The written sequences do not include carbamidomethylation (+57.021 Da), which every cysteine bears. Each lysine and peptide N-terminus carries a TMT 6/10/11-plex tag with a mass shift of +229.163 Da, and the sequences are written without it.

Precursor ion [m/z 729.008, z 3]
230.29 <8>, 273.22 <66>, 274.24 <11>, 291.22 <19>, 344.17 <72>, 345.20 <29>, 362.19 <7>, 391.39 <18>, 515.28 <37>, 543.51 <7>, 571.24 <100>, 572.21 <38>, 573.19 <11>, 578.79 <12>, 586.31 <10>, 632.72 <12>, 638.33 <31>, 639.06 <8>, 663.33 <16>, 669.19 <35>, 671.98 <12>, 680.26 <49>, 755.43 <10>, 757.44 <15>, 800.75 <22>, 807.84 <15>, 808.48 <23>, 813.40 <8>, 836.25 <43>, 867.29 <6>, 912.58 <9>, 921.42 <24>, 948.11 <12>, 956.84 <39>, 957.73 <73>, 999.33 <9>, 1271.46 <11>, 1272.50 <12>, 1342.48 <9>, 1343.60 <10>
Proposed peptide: no peptide assigned
Precursor neutral mass: 2184.002 Da

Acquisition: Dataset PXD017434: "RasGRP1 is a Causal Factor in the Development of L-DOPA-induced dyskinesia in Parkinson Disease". This sample is of Mus musculus origin. Protease: trypsin. Data were collected with CID fragmentation on Orbitrap Fusion. Fragment masses are of low resolution, good to about 0.5 m/z.